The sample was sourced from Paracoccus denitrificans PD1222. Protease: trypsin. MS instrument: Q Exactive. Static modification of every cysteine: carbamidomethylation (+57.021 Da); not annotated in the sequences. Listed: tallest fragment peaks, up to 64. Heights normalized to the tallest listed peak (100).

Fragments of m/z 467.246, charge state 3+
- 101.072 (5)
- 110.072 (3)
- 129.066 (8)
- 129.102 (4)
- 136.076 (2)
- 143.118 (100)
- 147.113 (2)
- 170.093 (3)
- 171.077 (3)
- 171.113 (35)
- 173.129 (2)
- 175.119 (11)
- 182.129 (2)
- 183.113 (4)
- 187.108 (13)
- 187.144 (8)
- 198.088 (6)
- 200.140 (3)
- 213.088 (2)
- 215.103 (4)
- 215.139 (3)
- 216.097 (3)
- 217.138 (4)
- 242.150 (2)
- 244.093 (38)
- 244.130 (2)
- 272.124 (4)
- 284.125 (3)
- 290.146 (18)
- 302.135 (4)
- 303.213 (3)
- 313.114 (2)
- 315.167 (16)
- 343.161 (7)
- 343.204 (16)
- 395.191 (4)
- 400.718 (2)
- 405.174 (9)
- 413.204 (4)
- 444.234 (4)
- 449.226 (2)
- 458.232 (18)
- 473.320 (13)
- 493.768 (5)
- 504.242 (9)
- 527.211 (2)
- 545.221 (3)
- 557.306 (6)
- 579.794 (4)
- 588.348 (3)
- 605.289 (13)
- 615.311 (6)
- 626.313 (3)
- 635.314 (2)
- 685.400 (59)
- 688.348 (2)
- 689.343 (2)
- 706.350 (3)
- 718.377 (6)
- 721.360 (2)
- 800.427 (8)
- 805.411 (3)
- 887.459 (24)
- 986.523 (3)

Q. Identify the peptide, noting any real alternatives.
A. AVAGDVSDPDAVRK
Probability correct: 99%

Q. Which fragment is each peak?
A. {"147.113": "y1", "303.213": "y2", "473.320": "y4", "588.348": "y5", "685.400": "y6", "343.204": "y6++", "800.427": "y7", "400.718": "y7++", "887.459": "y8", "444.234": "y8++", "986.523": "y9", "493.768": "y9++", "579.794": "y11++", "615.311": "y12++", "171.113": "b2", "242.150": "b3", "129.102": "y1-H2O", "143.118": "a2", "101.072": "internal AG-CO", "129.066": "internal AG", "187.108": "internal VS", "213.088": "internal DP", "215.103": "internal DV", "244.093": "internal AGD", "272.124": "internal GDV", "284.125": "internal PDA", "302.135": "internal DVS", "343.161": "internal VAGD"}